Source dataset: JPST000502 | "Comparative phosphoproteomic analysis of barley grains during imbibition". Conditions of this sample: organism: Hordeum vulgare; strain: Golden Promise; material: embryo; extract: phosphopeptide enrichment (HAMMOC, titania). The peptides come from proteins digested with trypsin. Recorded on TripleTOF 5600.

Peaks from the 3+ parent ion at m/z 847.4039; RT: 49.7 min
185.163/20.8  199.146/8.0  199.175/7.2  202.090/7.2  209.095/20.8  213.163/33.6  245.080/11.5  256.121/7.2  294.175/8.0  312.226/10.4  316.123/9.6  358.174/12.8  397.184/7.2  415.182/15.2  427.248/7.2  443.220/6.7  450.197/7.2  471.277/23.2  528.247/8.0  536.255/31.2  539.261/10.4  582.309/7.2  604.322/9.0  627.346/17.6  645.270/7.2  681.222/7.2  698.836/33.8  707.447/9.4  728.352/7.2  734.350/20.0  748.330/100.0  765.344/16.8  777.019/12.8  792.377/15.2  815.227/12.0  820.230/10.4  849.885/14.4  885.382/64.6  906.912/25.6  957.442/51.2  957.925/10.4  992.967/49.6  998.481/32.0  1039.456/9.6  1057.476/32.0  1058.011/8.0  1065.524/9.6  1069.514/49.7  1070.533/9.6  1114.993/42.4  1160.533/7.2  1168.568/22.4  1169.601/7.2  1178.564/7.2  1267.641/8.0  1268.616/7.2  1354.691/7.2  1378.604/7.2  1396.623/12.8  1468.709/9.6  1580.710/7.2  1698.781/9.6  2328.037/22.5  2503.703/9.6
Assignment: LVVDEATNDDNSVVALHPDTMER 0.99
Molecular formula: C105H170N30O41S; Precursor error: +1.5 ppm; Share of listed intensity explained: 65%; Bond coverage: 17 of 22; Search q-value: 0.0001; Neutral mass: 2539.190 Da; Residues the ladder does not order: L1-V2, P18-D19, T20-R23
Interpreted peaks:
185.163/20.8(a2)  199.146/8.0(internal-VV)  199.175/7.2(unknown)  202.090/7.2(unknown)  209.095/20.8(y3-H2O++)  213.163/33.6(b2)  245.080/11.5(unknown)  256.121/7.2(unknown)  294.175/8.0(unknown)  312.226/10.4(b3)  316.123/9.6(unknown)  358.174/12.8(unknown)  397.184/7.2(unknown)  415.182/15.2(internal-VDEA)  427.248/7.2(b4)  443.220/6.7(unknown)  450.197/7.2(unknown)  471.277/23.2(unknown)  528.247/8.0(unknown)  536.255/31.2(y4)  539.261/10.4(unknown)  582.309/7.2(unknown)  604.322/9.0(unknown)  627.346/17.6(b6)  645.270/7.2(unknown)  681.222/7.2(unknown)  698.836/33.8(unknown)  707.447/9.4(unknown)  728.352/7.2(unknown)  734.350/20.0(unknown)  748.330/100.0(y6)  765.344/16.8(unknown)  777.019/12.8(unknown)  792.377/15.2(y14++)  815.227/12.0(unknown)  820.230/10.4(unknown)  849.885/14.4(y15++)  885.382/64.6(y7)  906.912/25.6(y16++)  957.442/51.2(b9)  957.925/10.4(unknown)  992.967/49.6(y18++)  998.481/32.0(y8)  1039.456/9.6(unknown)  1057.476/32.0(y19++)  1058.011/8.0(unknown)  1065.524/9.6(unknown)  1069.514/49.7(y9)  1070.533/9.6(unknown)  1114.993/42.4(y20++)  1160.533/7.2(unknown)  1168.568/22.4(y10)  1169.601/7.2(unknown)  1178.564/7.2(unknown)  1267.641/8.0(y11)  1268.616/7.2(unknown)  1354.691/7.2(y12)  1378.604/7.2(unknown)  1396.623/12.8(unknown)  1468.709/9.6(y13)  1580.710/7.2(unknown)  1698.781/9.6(y15)  2328.037/22.5(y21)  2503.703/9.6(unknown)